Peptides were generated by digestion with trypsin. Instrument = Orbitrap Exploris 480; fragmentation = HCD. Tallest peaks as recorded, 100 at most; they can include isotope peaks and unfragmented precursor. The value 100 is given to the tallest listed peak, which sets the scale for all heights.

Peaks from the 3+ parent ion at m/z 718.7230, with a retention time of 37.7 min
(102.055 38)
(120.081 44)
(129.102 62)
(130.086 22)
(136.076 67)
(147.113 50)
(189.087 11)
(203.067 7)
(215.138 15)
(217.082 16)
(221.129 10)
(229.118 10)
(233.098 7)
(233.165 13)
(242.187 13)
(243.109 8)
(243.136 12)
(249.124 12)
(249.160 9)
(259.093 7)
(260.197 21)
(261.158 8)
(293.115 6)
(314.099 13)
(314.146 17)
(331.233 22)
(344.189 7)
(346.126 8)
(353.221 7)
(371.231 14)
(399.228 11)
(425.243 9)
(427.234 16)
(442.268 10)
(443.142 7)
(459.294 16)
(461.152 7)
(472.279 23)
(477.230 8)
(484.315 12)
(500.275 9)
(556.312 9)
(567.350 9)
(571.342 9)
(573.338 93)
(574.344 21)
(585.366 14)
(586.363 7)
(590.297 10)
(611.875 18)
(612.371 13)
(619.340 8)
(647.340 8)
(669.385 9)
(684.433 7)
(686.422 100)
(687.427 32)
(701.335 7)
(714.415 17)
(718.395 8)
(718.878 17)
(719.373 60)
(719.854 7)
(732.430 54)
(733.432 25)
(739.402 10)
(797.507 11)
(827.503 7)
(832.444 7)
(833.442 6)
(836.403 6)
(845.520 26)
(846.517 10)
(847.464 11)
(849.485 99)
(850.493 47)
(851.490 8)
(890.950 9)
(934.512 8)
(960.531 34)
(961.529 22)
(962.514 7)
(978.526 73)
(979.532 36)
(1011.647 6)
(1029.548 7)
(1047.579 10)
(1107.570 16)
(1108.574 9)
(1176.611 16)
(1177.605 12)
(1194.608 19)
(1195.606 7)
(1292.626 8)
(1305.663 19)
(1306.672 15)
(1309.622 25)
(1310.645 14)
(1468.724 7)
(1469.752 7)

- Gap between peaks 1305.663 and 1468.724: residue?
  Taking the difference yields 163.061, in agreement with tyrosine (Y), residue mass 163.063.

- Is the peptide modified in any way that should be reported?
  No, nothing to report.

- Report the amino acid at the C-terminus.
  Lysine (K)

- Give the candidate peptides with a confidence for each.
  LKELTFIDSEEYLNQAIK
Posterior probability: 90%

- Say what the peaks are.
  102.06 (immonium E), 120.08 (immonium F), 129.10 (y1-18), 130.09 (y1-17), 136.08 (immonium Y), 147.11 (y1), 189.09 (SE-28 internal), 203.07 (DS internal), 215.14 (LT internal), 217.08 (SE internal), 221.13 (TF-28 internal), 229.12 (ID internal), 233.17 (FI-28 internal), 242.19 (b2), 243.11 (NQ internal), 243.14 (EL internal), 249.12 (TF internal), 259.09 (EE internal), 260.20 (y2), 261.16 (FI internal), 293.12 (EY internal), 314.15 (NQA internal), 331.23 (y3), 346.13 (SEE internal), 353.22 (b3-18), 371.23 (b3), 425.24 (y7^2), 427.23 (LNQA internal), 442.27 (y4-17), 459.29 (y4), 461.15 (DSEE internal), 472.28 (KELT internal), 484.32 (b4), 556.31 (y5-17), 567.35 (b5-18), 573.34 (y5), 574.34 (y5 13C), 585.37 (b5), 669.39 (y6-17), 686.42 (y6), 687.43 (y6 13C), 714.42 (b6-18), 732.43 (b6), 733.43 (b6 13C), 827.50 (b7-18), 845.52 (b7), 846.52 (b7 13C), 849.49 (y7), 850.49 (y7 13C), 851.49 (y7 13C2), 960.53 (b8), 961.53 (b8 13C), 978.53 (y8), 979.53 (y8 13C), 1047.58 (b9), 1107.57 (y9), 1108.57 (y9 13C), 1176.61 (b10), 1177.61 (b10 13C), 1194.61 (y10), 1195.61 (y10 13C), 1305.66 (b11), 1306.67 (b11 13C), 1309.62 (y11), 1468.72 (b12)

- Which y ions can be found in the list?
  y1, y2, y3, y4, y5, y6, y7, y8, y9, y10 and y11.

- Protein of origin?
  Adenylosuccinate synthetase (purA, F0RH76, Cellulophaga lytica), residues 196 to 213.

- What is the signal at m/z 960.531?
  m/z 960.531 is identified as b8, representing the first 8 residues (LKELTFID), charge 1+.

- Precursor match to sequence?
  The error is +10.0 ppm relative to the theoretical m/z of 718.7158.